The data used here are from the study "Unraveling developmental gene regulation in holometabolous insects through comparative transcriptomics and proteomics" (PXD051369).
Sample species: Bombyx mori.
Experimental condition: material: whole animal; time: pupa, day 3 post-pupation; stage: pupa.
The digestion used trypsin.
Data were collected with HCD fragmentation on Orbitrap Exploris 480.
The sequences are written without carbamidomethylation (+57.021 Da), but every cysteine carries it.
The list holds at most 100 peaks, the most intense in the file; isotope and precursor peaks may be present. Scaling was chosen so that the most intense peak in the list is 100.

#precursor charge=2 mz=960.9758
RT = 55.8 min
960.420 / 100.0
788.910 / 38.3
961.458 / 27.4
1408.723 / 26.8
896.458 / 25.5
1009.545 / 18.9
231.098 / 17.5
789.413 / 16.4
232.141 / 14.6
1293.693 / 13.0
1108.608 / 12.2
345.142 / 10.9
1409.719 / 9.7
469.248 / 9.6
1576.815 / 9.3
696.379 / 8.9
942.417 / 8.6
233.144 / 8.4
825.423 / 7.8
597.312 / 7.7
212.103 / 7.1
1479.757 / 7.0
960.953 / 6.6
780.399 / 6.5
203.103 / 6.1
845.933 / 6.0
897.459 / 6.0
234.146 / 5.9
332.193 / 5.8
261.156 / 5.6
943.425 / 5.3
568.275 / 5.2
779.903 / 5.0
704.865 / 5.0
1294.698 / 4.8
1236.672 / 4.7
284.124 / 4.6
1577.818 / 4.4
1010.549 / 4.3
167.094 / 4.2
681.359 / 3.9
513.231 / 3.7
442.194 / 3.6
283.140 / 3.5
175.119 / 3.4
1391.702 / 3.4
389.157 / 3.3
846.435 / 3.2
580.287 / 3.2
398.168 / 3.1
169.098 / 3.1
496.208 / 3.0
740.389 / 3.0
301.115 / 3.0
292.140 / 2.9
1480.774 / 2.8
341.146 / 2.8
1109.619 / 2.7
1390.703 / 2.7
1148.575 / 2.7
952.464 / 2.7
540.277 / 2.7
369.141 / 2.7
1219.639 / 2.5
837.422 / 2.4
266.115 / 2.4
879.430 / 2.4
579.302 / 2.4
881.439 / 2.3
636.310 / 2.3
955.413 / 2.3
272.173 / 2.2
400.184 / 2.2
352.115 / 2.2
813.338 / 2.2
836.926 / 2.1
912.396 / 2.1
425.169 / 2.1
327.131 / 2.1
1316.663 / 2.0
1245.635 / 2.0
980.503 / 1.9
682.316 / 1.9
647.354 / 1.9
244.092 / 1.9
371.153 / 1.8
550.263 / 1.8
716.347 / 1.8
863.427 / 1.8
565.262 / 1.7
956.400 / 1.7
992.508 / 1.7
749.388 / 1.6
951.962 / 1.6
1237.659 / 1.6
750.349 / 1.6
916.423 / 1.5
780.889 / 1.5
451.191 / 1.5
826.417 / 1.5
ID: TENPAN[+0.9840]GQVIAEVQHANK, probability 99%
Chemical formula: C80H129N25O30; Monoisotopic mass: 1919.9337 Da; Precursor mass error: +1.7 ppm; Bond coverage: 15 of 17; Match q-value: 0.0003; Species: Bombyx mori; Precursor neutral mass: 1919.937 Da; Residues the ladder does not order: T1-E2, N17-K18
Ion assignments:
261.16 → y2
332.19 → y3
469.25 → y4
597.31 → y5
696.38 → y6
825.42 → y7
896.46 → y8
1009.55 → y9
1108.61 → y10
1236.67 → y11
1293.69 → y12
647.35 → y12 2+
1408.72 → y13
704.87 → y13 2+
1479.76 → y14
740.39 → y14 2+
1576.82 → y15
788.91 → y15 2+
845.93 → y16 2+
231.10 → b2
345.14 → b3
442.19 → b4
513.23 → b5
813.34 → b8
580.29 → y5-NH3
879.43 → y8-NH3
1219.64 → y11-NH3
1390.70 → y13-H2O
1391.70 → y13-NH3
779.90 → y15-H2O 2+
780.40 → y15-NH3 2+
836.93 → y16-H2O 2+
837.42 → y16-NH3 2+
327.13 → b3-H2O
425.17 → b4-NH3
496.21 → b5-NH3
203.10 → a2
952.46 → prec-NH3 2+
169.10 → int(PA)
212.10 → int(NP)
244.09 → int(EN)
283.14 → int(NPA)
284.12 → int(PAN[+0.9840])
301.12 → int(N[+0.9840]GQ)
341.15 → int(ENP)
398.17 → int(NPAN[+0.9840])
400.18 → int(N[+0.9840]GQV)
568.28 → int(PAN[+0.9840]GQV)
789.41 → y15 2+ isotope
846.44 → y16 2+ isotope
897.46 → y8 isotope
1010.55 → y9 isotope
1109.62 → y10 isotope
1294.70 → y12 isotope
1409.72 → y13 isotope
1577.82 → y15 isotope